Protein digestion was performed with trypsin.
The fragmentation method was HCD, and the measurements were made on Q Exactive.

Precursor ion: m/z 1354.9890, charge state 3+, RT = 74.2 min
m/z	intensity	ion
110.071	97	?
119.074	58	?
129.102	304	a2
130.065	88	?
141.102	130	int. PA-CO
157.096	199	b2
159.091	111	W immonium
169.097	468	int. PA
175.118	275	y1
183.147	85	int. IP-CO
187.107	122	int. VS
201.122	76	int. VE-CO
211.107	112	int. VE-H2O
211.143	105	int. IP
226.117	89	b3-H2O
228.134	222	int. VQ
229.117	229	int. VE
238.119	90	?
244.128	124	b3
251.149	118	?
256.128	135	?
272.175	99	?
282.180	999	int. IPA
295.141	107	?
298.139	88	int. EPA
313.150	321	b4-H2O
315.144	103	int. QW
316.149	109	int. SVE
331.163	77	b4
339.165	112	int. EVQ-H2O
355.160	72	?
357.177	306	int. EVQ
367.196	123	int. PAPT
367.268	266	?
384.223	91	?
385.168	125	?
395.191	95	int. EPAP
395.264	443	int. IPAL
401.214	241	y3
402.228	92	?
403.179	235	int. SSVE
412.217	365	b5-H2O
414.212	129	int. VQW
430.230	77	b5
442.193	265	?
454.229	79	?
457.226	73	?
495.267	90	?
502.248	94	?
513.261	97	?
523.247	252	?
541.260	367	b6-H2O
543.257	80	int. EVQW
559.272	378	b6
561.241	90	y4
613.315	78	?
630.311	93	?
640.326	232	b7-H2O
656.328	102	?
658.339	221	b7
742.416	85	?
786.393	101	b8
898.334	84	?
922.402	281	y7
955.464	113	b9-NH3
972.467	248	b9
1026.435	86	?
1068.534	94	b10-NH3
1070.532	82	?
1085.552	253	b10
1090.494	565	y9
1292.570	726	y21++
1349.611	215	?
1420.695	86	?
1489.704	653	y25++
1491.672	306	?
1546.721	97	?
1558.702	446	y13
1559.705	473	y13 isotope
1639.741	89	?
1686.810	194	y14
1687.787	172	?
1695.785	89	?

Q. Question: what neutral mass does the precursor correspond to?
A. 4061.945 Da, found by subtracting 1.00728 from the m/z and multiplying the difference by 3.

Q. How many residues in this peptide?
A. Peptide length = 35 residues.

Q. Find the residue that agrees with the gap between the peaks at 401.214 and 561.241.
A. Difference 160.027, in line with cysteine (C) with carbamidomethylation (residue mass 160.031).

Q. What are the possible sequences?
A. GVSSVEVQWIPALLPSYC(cam)QFDKPLEEPAPTYC(cam)PER
Confidence in the match: 99%

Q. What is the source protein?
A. Probable ATP-dependent RNA helicase DHX37 (DHX37, Q8IY37), residues 995 to 1029.